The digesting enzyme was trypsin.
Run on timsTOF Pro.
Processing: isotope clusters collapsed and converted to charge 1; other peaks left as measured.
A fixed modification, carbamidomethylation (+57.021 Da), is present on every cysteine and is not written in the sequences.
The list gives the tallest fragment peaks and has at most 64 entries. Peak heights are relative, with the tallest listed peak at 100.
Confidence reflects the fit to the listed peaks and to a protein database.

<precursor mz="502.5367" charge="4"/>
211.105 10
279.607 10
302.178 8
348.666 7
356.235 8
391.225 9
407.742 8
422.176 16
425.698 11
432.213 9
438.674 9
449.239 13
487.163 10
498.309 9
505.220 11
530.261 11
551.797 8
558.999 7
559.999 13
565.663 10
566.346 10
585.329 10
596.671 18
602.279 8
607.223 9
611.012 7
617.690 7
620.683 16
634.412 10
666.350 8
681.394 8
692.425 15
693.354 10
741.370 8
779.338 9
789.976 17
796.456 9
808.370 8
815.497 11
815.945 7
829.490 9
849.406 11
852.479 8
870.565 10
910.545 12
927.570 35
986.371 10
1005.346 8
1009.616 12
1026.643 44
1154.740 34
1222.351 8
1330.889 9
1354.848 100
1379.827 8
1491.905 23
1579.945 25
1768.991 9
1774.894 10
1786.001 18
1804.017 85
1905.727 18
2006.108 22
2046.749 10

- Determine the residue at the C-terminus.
  R, that is, arginine.

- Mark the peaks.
  y(6)++ (407.742) | y(7) (927.570) | y(8) (1026.643) | y(9) (1154.740) | y(10)++ (634.412) | y(11) (1354.848) | y(12) (1491.905) | y(13)++ (789.976) | y(7)-NH3 (910.545) | y(8)-NH3 (1009.616) | y(15)-NH3 (1804.017)

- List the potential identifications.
  WQNSHSIKVILQELRR
ID confidence: high
Close rivals: nothing close